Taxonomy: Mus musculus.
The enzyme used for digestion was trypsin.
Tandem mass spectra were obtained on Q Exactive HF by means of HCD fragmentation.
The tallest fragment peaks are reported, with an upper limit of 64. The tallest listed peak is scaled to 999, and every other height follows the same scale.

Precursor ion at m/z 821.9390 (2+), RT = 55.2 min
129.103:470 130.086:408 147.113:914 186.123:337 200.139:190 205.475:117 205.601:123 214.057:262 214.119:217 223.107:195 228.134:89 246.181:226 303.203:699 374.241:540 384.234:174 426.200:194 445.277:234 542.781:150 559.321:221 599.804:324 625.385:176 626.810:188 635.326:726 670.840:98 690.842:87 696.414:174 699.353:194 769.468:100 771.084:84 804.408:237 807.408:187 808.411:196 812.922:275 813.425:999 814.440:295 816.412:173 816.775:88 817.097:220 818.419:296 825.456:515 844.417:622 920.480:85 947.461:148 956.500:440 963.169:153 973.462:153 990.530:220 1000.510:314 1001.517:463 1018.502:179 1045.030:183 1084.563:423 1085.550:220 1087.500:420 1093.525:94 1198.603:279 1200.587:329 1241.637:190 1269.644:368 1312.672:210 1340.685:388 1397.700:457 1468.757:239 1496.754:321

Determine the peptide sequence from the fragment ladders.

The precursor at m/z 821.9390, charge 2+, has a neutral mass of 1641.863 Da.

Here is the y series, read from the C-terminus and starting from water plus a proton (19.018):
y1 147.113: +128.095 = K
y2 246.181: +99.068 = V
y3 303.203: +57.022 = G
y4 374.241: +71.038 = A
y5 445.277: +71.036 = A
y6 559.321: +114.044 = N
y8 818.419: +259.098 = perhaps C + R, or M + Q (order unknown)
y9 947.461: +129.042 = E
y10 1018.502: +71.041 = A
Step from the final y ion to the whole peptide (MH+): 624.37 = an unassigned stretch

The b ladder begins at 1.007 (a proton) and is read from the N-terminus:
b2 228.134: +227.127 = perhaps A + R, or L/I + N, or Q + V (order unknown)
b3 384.234: +156.100 = R
b5 625.385: +241.151 = perhaps L/I + Q (order unknown)
b6 696.414: +71.029 = A
b7 825.456: +129.042 = E
b8 956.500: +131.044 = M
b9 1084.563: +128.063 = Q
b10 1198.603: +114.040 = N
b11 1269.644: +71.041 = A
b12 1340.685: +71.041 = A
b13 1397.700: +57.015 = G
b14 1496.754: +99.054 = V
Gap from the last b ion to MH+ - H2O: 128.11 = K

Sequence with mass gaps: <227.127>R<241.151>AEMQNAAGVK.

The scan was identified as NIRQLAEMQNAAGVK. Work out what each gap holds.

NI accounts for the 227.127 gap (calc. 227.127).
QL accounts for the 241.151 gap (calc. 241.143).
The whole peptide comes to 1641.862 Da, against 1641.863 measured.

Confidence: firm, 99%
Marked peaks:
129.103	y1-H2O
130.086	y1-NH3
147.113	y1
200.139	a2
228.134	b2
246.181	y2
303.203	y3
374.241	y4
384.234	b3
445.277	y5
542.781	b9²⁺
559.321	y6
599.804	b10²⁺
625.385	b5
626.810	b11-NH3²⁺
635.326	b11²⁺
670.840	b12²⁺
690.842	b13-NH3²⁺
696.414	b6
699.353	b13²⁺
813.425	precursor-NH3²⁺
818.419	y8
825.456	b7
947.461	y9
956.500	b8
1018.502	y10
1084.563	b9
1198.603	b10
1241.637	y12-H2O
1269.644	b11
1312.672	a12
1340.685	b12
1397.700	b13
1496.754	b14
Probable co-eluting peptide: NVTELNEPLSNEER [z=2] - b2 214.119, y7 844.417, y8 973.462, y9 1087.500, y10 1200.587